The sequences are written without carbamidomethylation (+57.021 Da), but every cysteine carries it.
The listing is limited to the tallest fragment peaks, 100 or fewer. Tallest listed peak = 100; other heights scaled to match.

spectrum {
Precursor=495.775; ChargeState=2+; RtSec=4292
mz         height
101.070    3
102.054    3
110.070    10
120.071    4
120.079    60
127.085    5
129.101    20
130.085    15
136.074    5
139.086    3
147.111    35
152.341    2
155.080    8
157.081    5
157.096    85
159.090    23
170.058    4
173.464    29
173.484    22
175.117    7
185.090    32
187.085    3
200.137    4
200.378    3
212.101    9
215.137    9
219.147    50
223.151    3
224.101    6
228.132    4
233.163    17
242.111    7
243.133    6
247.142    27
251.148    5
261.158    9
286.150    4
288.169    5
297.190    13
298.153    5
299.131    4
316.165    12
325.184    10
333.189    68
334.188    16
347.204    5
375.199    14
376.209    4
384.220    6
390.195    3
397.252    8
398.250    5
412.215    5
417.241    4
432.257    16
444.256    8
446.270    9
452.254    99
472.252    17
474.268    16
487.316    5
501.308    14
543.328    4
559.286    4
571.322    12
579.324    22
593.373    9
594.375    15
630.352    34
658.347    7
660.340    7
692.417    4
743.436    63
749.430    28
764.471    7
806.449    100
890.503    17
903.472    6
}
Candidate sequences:
1. SPGGLFVWK, probability 0.99
Modified residues: none; Elemental formula: C49H71N11O11; Calculated mass: 989.5335 Da; Backbone bonds with an ion: 8 of 8; Measured neutral mass: 989.535 Da; Stretches of unproven order: none
Fragment ions:
immonium F	120.079
internal-PG-CO	127.085
y1-H2O+	129.101
y1-NH3+	130.085
y1+	147.111
internal-PG	155.080
a2+	157.096
immonium W	159.090
b2+	185.090
internal-PGG	212.101
b3-H2O+	224.101
internal-GGL	228.132
internal-LF-CO	233.163
b3+	242.111
internal-LF	261.158
b4+	299.131
y2-NH3+	316.165
internal-PGGL	325.184
y2+	333.189
internal-GGLF	375.199
a5+	384.220
b5+	412.215
y3+	432.257
y8++	452.254
internal-PGGLF	472.252
b6+	559.286
internal-PGGLFV	571.322
y4+	579.324
b7+	658.347
y6+	749.430
y7+	806.449
Likely also present: VFLENVIR, charge 2, m/z 495.29; its peaks: y1+ 175.117, b2+ 247.142, y4+ 501.308, y5+ 630.352, y6+ 743.436, y7+ 890.503

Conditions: Sample origin: Labeo rohita. Experimental condition: material: intestine tissue; treatment: vehicle (PBS injection); time: 48 hours post infection. Proteins were digested with trypsin. Run on Orbitrap Fusion, fragmented with HCD.